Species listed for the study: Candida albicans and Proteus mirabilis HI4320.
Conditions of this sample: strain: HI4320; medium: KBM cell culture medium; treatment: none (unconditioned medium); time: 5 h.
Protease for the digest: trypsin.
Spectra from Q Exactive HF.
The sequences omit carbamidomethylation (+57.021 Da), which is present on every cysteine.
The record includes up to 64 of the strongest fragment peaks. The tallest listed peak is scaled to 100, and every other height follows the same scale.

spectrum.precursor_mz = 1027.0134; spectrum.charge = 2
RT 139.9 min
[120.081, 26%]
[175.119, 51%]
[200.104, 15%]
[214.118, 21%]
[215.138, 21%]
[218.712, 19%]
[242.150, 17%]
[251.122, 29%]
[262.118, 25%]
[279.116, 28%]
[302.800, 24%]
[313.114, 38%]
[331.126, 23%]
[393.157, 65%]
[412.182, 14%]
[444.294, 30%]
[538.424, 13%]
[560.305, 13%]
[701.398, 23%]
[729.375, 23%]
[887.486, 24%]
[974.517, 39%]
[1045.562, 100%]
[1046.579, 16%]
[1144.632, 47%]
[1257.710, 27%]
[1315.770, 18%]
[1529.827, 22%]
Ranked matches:
- MFNMSGQLVASSVQEGVIR (confidence 99%)
Calculated monoisotopic mass: 2052.0132 Da
Bonds covered: 11 of 18
Protein's organism: Proteus mirabilis
Ions assigned:
175.119	y1
444.294	y4
701.398	y6
887.486	y8
974.517	y9
1045.562	y10
1144.632	y11
1257.710	y12
1529.827	y15
279.116	b2
393.157	b3
251.122	a2
242.150	int. QL
262.118	int. FN
120.081	imm F